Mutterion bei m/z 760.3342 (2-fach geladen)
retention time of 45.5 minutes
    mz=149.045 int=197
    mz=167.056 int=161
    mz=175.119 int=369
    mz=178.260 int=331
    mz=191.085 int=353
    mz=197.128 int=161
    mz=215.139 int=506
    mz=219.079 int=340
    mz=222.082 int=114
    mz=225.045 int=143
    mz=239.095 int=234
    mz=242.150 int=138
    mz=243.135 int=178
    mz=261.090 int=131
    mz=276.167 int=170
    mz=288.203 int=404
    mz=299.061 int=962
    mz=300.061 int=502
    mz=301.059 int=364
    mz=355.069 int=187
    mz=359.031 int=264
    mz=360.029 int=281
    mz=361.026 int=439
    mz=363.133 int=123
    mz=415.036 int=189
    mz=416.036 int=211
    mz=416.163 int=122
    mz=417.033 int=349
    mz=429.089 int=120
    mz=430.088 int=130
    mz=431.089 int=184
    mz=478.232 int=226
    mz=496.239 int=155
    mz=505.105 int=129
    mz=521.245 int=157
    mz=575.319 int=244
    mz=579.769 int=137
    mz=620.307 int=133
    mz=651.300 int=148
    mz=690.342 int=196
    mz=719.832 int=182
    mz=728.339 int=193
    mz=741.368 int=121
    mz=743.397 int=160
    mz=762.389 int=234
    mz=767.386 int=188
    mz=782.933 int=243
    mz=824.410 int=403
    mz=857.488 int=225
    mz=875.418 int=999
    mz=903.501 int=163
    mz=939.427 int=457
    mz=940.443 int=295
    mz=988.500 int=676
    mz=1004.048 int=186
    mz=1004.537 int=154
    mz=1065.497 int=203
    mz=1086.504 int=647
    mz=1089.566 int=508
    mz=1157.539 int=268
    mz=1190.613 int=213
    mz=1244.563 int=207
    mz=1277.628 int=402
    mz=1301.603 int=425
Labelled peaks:
1086.504 y8
939.427 y7
1301.603 y11
824.410 y6
175.119 y1
191.085 a2
219.079 b2
1157.539 y9
1244.563 y10
728.339 p-CH4SO^2+
651.300 y11^2+
363.133 b4
416.163 b5-H2O
Candidates:
1) M[+15.9949]AGSAFDFENMKR (99%)
Molecular formula: C64H98N18O21S2
Explained intensity: 23%
Bonds covered: 7 of 12
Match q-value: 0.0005
Protein's organism: Mus musculus
Stretches of unproven order: M1-A2, F8-K12

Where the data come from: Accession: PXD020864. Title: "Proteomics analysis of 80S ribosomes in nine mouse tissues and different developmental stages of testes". Taxon: Mus musculus. The sample: material: brain; time: adult; extract: 80S ribosome (monosome) proteins. Digested with trypsin. Acquisition: HCD on Orbitrap Fusion Lumos.